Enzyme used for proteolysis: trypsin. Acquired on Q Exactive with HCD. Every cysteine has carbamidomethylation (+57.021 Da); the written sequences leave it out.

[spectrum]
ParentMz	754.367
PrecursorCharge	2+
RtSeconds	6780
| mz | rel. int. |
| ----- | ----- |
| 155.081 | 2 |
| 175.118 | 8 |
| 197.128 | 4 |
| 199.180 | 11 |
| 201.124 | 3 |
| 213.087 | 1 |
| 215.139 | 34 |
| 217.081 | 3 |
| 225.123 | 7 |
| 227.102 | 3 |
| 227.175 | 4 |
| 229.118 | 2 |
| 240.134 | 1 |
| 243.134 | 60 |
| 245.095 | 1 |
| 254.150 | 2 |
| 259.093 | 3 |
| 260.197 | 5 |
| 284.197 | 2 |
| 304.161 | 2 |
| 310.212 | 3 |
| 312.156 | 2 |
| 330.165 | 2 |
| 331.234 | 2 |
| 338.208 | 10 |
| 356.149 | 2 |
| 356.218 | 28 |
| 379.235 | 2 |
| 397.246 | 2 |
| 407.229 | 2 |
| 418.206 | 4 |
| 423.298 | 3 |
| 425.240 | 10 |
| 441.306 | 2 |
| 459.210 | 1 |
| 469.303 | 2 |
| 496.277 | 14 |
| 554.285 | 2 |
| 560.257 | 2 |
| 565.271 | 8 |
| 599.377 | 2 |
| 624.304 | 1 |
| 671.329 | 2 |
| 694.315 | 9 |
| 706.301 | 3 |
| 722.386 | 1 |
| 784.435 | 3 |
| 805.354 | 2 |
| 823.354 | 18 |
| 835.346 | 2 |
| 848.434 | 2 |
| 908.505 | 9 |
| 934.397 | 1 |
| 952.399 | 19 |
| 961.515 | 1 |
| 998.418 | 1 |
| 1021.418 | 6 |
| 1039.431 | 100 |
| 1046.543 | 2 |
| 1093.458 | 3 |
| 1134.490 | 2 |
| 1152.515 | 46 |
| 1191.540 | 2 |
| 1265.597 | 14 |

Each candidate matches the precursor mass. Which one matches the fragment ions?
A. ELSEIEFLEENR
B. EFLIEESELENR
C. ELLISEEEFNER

C
Tally of matched b and y ions: 6 for A, 2 for B and 13 for C.

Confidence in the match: confident, 99%
Assignments: 175.118 y1+, 199.180 int. LL-CO, 201.124 int. IS, 215.139 a2+, 217.081 int. SE, 225.123 b2-H2O+, 227.175 int. LL, 243.134 b2+, 259.093 int. EE, 304.161 y2+, 312.156 int. ISE-H2O, 330.165 int. ISE, 338.208 b3-H2O+, 356.218 b3+, 418.206 y3+, 441.306 a4+, 459.210 int. ISEE, 469.303 b4+, 565.271 y4+, 624.304 y10-H2O++, 694.315 y5+, 805.354 y6-H2O+, 823.354 y6+, 934.397 y7-H2O+, 952.399 y7+, 1021.418 y8-H2O+, 1039.431 y8+, 1152.515 y9+, 1265.597 y10+